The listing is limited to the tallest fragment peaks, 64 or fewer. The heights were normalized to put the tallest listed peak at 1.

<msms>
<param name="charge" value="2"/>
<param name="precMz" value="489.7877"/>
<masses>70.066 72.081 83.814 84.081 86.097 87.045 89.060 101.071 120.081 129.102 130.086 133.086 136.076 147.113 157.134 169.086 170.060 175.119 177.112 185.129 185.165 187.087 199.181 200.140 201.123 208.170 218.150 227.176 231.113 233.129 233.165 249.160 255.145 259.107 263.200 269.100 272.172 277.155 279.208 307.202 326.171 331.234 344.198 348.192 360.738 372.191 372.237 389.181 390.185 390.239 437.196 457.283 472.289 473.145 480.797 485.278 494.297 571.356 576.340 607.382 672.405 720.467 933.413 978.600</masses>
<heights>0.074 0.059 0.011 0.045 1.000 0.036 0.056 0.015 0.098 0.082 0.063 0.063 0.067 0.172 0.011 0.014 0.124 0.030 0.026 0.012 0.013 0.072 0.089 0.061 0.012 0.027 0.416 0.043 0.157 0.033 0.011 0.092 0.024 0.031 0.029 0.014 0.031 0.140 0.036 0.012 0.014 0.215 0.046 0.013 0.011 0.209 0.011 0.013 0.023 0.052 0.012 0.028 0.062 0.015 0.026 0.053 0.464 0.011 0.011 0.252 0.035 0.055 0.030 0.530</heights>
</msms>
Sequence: (-17.03)-QFLLYIAK, 99%
Modified residues: cyclisation to pyroglutamate on the N-terminus
Elemental formula: C50H75N9O11
Matched intensity: 72%
Neutral mass: 977.561 Da
Order not fixed by the main ion series: Q1-F2
Fragment annotation: [(84.081, "imm(K-NH3)"), (86.097, "imm(L/I)"), (101.071, "imm(Q)"), (120.081, "imm(F)"), (129.102, "y_1-H2O"), (130.086, "y_1-NH3"), (136.076, "imm(Y)"), (147.113, "y_1"), (157.134, "int. IA-CO"), (185.129, "int. IA"), (199.181, "int. LL-CO"), (200.140, "y_2-H2O"), (201.123, "y_2-NH3"), (218.150, "y_2"), (227.176, "int. LL"), (231.113, "a_2"), (249.160, "int. LY-CO"), (259.107, "b_2"), (277.155, "int. LY"), (331.234, "y_3"), (344.198, "a_3"), (348.192, "int. YIA"), (360.738, "y_6^2+"), (372.191, "b_3"), (390.239, "int. LLY"), (457.283, "a_4"), (485.278, "b_4"), (494.297, "y_4"), (607.382, "y_5"), (720.467, "y_6")]

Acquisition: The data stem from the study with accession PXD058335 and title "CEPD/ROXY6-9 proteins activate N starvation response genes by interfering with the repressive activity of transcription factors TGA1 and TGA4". The sample under study is from Arabidopsis thaliana. Recorded for this sample: strain: Col-0; material: root; treatment: biotin 150 µM, 1 h; extract: streptavidin pull-down of biotinylated proteins. Protease used: trypsin. Mass spectrometer: Q Exactive HF. The peak lists were processed by MaxQuant, which moves fragments of known charge to their 1+ m/z.